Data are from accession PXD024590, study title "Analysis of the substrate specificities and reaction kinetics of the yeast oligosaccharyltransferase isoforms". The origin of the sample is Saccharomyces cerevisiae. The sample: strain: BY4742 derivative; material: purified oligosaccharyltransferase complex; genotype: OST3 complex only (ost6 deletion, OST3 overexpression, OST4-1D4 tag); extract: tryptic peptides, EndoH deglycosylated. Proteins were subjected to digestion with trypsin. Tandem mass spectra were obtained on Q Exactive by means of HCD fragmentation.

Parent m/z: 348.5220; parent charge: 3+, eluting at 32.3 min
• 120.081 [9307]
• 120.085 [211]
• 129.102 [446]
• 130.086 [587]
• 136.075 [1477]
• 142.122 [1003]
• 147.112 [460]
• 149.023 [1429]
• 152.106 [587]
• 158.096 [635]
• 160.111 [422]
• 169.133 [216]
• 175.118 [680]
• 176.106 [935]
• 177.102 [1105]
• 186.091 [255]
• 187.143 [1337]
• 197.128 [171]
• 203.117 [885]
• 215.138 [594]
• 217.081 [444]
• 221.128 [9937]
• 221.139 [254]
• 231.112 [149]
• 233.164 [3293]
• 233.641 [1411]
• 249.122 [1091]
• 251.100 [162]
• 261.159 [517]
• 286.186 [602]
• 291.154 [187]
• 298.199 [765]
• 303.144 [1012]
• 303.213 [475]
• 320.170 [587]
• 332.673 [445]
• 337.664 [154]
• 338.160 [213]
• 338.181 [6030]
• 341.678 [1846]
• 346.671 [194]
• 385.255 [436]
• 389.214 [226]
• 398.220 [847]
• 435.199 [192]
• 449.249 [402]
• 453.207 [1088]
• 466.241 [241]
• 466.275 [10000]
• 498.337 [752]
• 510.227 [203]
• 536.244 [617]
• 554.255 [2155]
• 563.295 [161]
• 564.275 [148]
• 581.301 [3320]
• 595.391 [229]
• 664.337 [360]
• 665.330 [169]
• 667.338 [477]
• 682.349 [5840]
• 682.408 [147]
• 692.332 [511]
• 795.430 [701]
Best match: TFLTDYRK
Confidence: 0.99
Other contenders: none close
Modifications: none | Formula: C48H74N12O14 | Theoretical neutral mass: 1042.5447 Da | Matched intensity: 71% | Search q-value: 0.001 | Source protein: Dolichyl-diphosphooligosaccharide--protein glycosyltransferase subunit WBP1 (WBP1, P33767) | Location: 354-361 | Organism: Saccharomyces cerevisiae | Specificity: one end was not made by the enzyme
Peak assignments:
| m/z | ion |
|---|---|
| 147.112 | y1 |
| 303.213 | y2 |
| 466.275 | y3 |
| 233.641 | y3²⁺ |
| 581.301 | y4 |
| 291.154 | y4²⁺ |
| 682.349 | y5 |
| 341.678 | y5²⁺ |
| 795.430 | y6 |
| 398.220 | y6²⁺ |
| 249.122 | b2 |
| 129.102 | y1-H2O |
| 130.086 | y1-NH3 |
| 286.186 | y2-NH3 |
| 449.249 | y3-NH3 |
| 563.295 | y4-H2O |
| 564.275 | y4-NH3 |
| 664.337 | y5-H2O |
| 332.673 | y5-H2O²⁺ |
| 389.214 | y6-H2O²⁺ |
| 231.112 | b2-H2O |
| 221.128 | a2 |
| 187.143 | internal LT-CO |
| 197.128 | internal LT-H2O |
| 215.138 | internal LT |
| 217.081 | internal TD |
| 233.164 | internal FL-CO |
| 261.159 | internal FL |
| 320.170 | internal YR |
| 435.199 | internal DYR |
| 536.244 | internal TDYR |
| 120.081 | immonium F |
| 136.075 | immonium Y |